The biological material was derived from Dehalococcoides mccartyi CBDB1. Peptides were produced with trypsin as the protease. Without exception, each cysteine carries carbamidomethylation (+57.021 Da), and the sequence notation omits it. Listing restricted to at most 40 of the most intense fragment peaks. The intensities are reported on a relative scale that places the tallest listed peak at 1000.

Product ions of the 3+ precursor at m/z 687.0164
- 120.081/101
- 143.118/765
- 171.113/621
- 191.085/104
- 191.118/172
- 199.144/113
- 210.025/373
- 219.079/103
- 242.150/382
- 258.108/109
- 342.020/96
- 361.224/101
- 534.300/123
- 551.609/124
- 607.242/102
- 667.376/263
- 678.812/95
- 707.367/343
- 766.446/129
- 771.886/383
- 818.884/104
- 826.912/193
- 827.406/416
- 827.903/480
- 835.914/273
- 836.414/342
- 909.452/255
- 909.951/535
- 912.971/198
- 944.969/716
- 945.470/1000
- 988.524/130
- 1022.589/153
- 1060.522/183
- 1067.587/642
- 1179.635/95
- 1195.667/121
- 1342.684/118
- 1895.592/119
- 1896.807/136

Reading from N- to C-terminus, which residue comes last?
That is lysine (K).

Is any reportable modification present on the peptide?
Yes, namely oxidation on M8.

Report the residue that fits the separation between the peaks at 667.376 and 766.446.
Here the gap is 99.070, a match for valine (V) with its residue mass of 99.068.

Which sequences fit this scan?
AVAFQEAM[+15.9949]QPGFVTYQKK, firm, 99%

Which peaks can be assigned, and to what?
667.376 = y5+, 766.446 = y6+, 1067.587 = y9+, 534.300 = y9++, 1342.684 = y11+, 707.367 = y12++, 771.886 = y13++, 835.914 = y14++, 909.452 = y15++, 944.969 = y16++, 171.113 = b2+, 242.150 = b3+, 826.912 = y14-H2O++, 827.406 = y14-NH3++, 912.971 = y16-CH4SO++, 143.118 = a2+, 191.085 = internal AM[+15.9949]-CO, 219.079 = internal AM[+15.9949], 258.108 = internal QE, 120.081 = Imm-F, 827.903 = y14-NH3++ M+1, 836.414 = y14++ M+1, 909.951 = y15++ M+1, 945.470 = y16++ M+1